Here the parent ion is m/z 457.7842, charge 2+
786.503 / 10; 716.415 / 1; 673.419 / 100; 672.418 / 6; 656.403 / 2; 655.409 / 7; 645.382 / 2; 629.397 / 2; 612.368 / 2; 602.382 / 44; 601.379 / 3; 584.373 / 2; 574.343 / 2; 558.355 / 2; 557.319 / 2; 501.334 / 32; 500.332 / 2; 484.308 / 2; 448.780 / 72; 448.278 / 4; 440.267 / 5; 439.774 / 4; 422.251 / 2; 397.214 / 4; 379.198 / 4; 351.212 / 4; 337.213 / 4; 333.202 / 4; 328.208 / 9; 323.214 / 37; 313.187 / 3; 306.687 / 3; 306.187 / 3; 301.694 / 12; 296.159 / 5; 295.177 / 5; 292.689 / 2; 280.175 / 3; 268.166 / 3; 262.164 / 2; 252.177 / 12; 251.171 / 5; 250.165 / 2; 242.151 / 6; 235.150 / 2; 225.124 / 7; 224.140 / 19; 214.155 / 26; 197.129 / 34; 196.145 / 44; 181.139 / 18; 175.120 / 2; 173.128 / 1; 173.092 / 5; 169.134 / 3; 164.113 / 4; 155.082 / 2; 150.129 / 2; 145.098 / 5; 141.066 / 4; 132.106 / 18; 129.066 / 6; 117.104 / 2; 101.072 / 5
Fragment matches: 175.12 (y(1)), 602.38 (y(4)), 301.69 (y(4)^2), 673.42 (y(5)), 337.21 (y(5)^2), 786.50 (y(6)), 242.15 (b(2)), 313.19 (b(3)), 584.37 (y(4)-H2O), 224.14 (b(2)-H2O), 225.12 (b(2)-NH3), 295.18 (b(3)-H2O), 296.16 (b(3)-NH3), 101.07 (a(1)), 214.16 (a(2)), 448.78 (prec-H2O^2)
Top hit: QIAKLWR, probability 0.90
PTMs: none; Molecular formula: C43H71N13O9; Bonds covered: 4 of 6; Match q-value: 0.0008; Taxon: Homo sapiens

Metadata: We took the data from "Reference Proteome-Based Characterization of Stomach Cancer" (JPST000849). Sample organism: Homo sapiens. Sample details: strain: MKN-74; material: cells; health: stomach cancer; fraction: fraction 7. Cleavage enzyme: trypsin. Acquisition: HCD on Q Exactive.